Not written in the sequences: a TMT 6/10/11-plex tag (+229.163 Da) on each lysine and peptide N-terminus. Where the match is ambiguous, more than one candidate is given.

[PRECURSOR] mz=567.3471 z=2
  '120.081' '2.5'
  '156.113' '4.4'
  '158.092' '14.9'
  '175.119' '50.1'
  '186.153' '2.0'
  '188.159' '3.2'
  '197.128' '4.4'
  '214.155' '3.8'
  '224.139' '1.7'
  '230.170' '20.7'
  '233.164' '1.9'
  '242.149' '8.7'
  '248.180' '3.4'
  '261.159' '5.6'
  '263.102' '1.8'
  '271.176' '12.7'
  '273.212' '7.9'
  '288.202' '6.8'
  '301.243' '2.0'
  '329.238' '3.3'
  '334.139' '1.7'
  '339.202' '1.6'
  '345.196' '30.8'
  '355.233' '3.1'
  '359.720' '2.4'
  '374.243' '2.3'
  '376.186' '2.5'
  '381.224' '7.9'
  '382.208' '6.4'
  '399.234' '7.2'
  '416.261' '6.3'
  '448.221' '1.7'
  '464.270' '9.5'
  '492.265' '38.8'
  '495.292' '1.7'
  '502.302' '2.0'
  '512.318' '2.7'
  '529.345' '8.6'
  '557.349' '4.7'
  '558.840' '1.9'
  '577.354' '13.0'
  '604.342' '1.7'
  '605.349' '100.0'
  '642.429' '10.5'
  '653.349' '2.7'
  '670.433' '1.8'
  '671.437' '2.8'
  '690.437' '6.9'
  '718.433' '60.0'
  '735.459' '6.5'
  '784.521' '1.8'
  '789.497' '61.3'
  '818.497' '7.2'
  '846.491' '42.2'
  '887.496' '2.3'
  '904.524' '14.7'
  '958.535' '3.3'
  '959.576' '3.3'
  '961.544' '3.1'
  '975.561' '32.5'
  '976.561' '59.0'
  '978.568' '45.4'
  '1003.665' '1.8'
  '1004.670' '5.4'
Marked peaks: [(175.12, "y1"), (288.20, "y2"), (416.26, "y3"), (529.35, "y4"), (642.43, "y5"), (789.50, "y6"), (345.20, "b1"), (492.27, "b2"), (605.35, "b3"), (718.43, "b4"), (846.49, "b5"), (959.58, "b6"), (158.09, "y1-17"), (271.18, "y2-17"), (399.23, "y3-17"), (512.32, "y4-17"), (464.27, "a2"), (577.35, "a3"), (690.44, "a4"), (818.50, "a5"), (214.16, "int IQ-28"), (233.16, "int FL-28"), (242.15, "int IQ"), (261.16, "int FL"), (355.23, "int LIQ"), (374.24, "int FLI"), (502.30, "int FLIQ"), (120.08, "Imm-F"), (230.17, "intact tag")]
Peptide call: DFLIQIR 0.99
Mods: only the fixed ones
Chemical formula: C50[13C]4H89N12[15N]O13
Monoisotopic mass: 1132.6807 Da
Bond coverage: 6 of 6
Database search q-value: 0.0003
Observed mass: 1132.680 Da

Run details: The sample was prepared from Drosophila melanogaster. Recorded for this sample: run type: fraction series; strain: w1118; material: thorax (skeletal muscle), male; mixed conditions: age 1 week and 8 weeks; fraction: 4. The protein sample was treated with trypsin for digestion. Instrument: Orbitrap Fusion; fragmentation: HCD.